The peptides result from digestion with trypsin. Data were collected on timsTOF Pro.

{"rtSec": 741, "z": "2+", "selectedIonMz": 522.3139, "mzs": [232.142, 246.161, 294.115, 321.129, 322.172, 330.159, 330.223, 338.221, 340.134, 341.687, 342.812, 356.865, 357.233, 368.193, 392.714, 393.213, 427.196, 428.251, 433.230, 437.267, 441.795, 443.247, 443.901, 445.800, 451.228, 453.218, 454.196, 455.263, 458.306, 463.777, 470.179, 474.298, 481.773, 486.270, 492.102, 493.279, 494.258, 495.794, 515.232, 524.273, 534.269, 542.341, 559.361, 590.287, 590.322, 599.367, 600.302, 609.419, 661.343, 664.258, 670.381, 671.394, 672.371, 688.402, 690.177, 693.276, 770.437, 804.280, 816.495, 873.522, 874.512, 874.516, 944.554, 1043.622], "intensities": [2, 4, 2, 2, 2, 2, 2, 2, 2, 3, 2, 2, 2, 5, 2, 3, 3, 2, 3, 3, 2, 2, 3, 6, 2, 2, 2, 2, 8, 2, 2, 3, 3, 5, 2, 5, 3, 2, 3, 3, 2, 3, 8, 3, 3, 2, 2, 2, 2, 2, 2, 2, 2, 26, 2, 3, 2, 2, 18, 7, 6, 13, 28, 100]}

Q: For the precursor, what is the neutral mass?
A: The m/z less the proton mass (1.00728), all multiplied by 2, is 1042.613 Da.

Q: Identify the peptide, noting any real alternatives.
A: VAGKETLVAR (near certain, 99%)

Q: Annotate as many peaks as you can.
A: 246.16 y2, 338.22 b4-H2O, 341.69 b7-NH3++, 428.25 y8-H2O++, 437.27 y8++, 458.31 y4, 463.78 y9-H2O++, 542.34 y5-NH3, 559.36 y5, 670.38 y6-H2O, 688.40 y6, 816.50 y7, 873.52 y8, 944.55 y9, 1043.62 parent

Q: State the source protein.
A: Leucine--tRNA ligase (leuS, Q57B80), residues 793 to 802.

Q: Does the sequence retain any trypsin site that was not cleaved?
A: Yes, 1; the enzyme did not cut after K4.

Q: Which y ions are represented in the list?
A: y2, y4, y5, y6, y7, y8 and y9.

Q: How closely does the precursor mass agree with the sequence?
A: theoretical_mz=522.3140; error=-0.2 ppm.